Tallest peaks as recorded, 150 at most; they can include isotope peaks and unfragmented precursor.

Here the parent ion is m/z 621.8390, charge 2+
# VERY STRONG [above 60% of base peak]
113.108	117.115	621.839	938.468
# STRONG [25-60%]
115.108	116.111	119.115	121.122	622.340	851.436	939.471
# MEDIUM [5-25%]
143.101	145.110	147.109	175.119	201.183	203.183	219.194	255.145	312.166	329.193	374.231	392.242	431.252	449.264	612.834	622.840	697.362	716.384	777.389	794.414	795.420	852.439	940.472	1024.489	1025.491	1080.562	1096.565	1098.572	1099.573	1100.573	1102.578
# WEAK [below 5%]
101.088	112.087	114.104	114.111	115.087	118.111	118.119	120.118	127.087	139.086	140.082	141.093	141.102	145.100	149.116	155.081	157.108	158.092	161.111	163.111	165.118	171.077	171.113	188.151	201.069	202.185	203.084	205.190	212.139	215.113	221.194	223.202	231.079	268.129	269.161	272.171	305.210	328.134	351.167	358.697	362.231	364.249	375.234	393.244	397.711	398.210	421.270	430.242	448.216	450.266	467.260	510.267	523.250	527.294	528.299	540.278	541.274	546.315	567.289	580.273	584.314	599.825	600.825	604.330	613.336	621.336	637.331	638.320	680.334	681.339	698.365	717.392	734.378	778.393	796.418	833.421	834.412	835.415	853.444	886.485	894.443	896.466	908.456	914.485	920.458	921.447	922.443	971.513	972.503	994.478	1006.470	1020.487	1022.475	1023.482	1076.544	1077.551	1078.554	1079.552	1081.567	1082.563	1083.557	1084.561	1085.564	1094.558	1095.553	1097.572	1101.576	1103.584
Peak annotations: 112.087 is R-NH3 immonium, 113.108 is reporter, 114.104 is reporter, 114.111 is reporter, 115.108 is reporter, 116.111 is reporter, 117.115 is reporter, 118.111 is reporter, 118.119 is reporter, 119.115 is reporter, 120.118 is reporter, 121.122 is reporter, 157.108 is y1-H2O, 158.092 is y1-NH3, 175.119 is y1, 255.145 is y2-NH3, 268.129 is GPP(ox) internal, 272.171 is y2, 305.210 is intact tag, 312.166 is y3-NH3, 329.193 is y3, 364.249 is a1, 392.242 is b1, 393.244 is b1 iso1, 397.711 is y8 2+, 398.210 is y8 2+ iso1, 421.270 is a2, 430.242 is y4, 431.252 is b2-H2O, 449.264 is b2, 450.266 is b2 iso1, 510.267 is y5-NH3, 523.250 is PP(ox)GPTG internal, 527.294 is y5, 528.299 is y5 iso1, 546.315 is b3, 567.289 is y6-NH3, 584.314 is y6, 612.834 is precursor-H2O 2+, 613.336 is precursor-H2O 2+ iso1, 621.839 is precursor 2+, 622.340 is precursor 2+ iso1, 622.840 is precursor 2+ iso2, 680.334 is y7-NH3, 681.339 is y7-NH3 iso1, 697.362 is y7, 698.365 is y7 iso1, 716.384 is b5, 717.392 is b5 iso1, 777.389 is y8-NH3, 778.393 is y8-NH3 iso1, 794.414 is y8, 795.420 is y8 iso1, 796.418 is y8 iso2, 833.421 is y9-H2O, 834.412 is y9-NH3, 835.415 is y9-NH3 iso1, 851.436 is y9, 852.439 is y9 iso1, 853.444 is y9 iso2, 896.466 is b7-H2O, 914.485 is b7, 971.513 is b8
Call: (itraq8)-SGPP(ox)GPTGPR
Confidence: very likely
PTMs: an iTRAQ 8-plex tag on the N-terminus and oxidation on P4 | Elemental formula: C46[13C]7H87N16[15N]O17 | Calculated monoisotopic mass: 1241.6671 Da | Share of listed intensity explained: 63% | Cleavages seen: 9 of 9 | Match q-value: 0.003 | Organism: Ctenopharyngodon idella | Precursor neutral mass: 1241.663 Da

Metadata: The origin of the sample is Ctenopharyngodon idella. The protease used was trypsin. Data acquired on Q Exactive.